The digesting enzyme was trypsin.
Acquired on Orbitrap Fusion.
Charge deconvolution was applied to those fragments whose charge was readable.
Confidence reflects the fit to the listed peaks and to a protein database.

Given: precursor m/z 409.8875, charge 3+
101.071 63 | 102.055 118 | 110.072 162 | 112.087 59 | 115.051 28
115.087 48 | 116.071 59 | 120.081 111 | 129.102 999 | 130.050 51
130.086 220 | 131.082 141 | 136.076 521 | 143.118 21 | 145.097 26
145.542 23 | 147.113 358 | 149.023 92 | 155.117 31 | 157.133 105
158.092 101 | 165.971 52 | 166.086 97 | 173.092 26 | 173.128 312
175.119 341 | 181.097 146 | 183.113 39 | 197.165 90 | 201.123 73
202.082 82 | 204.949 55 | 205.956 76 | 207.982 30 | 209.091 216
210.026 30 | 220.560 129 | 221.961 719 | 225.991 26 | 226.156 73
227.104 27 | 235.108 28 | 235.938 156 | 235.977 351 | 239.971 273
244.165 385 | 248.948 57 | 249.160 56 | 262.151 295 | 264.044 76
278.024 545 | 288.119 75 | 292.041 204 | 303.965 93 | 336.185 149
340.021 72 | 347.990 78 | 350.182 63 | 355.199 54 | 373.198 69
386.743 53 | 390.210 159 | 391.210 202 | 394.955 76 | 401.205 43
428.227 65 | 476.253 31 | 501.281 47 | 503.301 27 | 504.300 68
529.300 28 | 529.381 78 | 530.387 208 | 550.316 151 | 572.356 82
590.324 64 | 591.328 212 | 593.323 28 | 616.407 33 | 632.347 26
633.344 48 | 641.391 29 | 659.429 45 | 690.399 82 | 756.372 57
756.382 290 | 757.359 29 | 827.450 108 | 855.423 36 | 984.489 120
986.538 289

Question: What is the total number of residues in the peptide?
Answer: 10 residues.

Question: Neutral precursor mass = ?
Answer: Evaluating 3 × (m/z − 1.00728) gives 1226.641 Da.

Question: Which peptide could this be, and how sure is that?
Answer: YLREHGVEPK, probability 99%

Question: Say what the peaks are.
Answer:
ion	m/z
imm E	102.055
imm H	110.072
imm R-NH3	112.087
y1-H2O	129.102
y1-NH3	130.086
imm Y	136.076
y1	147.113
y2-H2O	226.156
y2	244.165
a2	249.160
b5^2	350.182
y3-H2O	355.199
b7^2	428.227
y8^2	476.253
y5	529.300
b6	756.382
b8	984.489